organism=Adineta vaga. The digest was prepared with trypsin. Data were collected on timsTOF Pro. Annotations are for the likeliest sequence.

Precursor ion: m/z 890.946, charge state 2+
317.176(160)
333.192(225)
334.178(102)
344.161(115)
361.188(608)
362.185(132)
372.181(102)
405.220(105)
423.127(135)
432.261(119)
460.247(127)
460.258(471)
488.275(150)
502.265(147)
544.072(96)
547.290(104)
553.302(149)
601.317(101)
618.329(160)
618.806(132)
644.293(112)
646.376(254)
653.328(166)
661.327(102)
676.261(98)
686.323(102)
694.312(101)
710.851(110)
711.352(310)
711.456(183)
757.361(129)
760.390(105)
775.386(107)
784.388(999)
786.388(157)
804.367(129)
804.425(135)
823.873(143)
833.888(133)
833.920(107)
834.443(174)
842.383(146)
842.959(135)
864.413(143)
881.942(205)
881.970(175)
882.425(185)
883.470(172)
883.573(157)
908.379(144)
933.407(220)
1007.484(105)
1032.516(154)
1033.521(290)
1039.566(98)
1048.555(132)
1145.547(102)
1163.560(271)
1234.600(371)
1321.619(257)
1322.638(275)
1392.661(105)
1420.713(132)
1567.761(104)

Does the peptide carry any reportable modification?
No reportable modification.

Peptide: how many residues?
Length: 15 residues.

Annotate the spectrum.
646.376: y5, 1032.516: y8 +EQE, 1163.560: y9 +M, 1234.600: y10 +A, 1321.619: y11 +S, 661.327: y11(2+), 1420.713: y12 +V, 710.851: y12(2+), 1567.761: y13 +F, 784.388: y13(2+), 833.920: y14(2+) +V, 361.188: b3 +NVF, 460.258: b4 +V, 547.290: b5 +S, 618.329: b6 +A, 1392.661: b12, 1145.547: y9-H2O, 775.386: y13-H2O(2+), 344.161: b3-NH3, 333.192: a3, 432.261: a4, 881.942: prec-H2O(2+), 882.425: prec-NH3(2+), 334.178: FVS internal

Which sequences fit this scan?
  NVFVSAMEQEKEIEK (prob. 0.99)

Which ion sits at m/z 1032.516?
m/z 1032.516 is assigned as y8, that is, the last 8 residues (EQEKEIEK), charge 1+.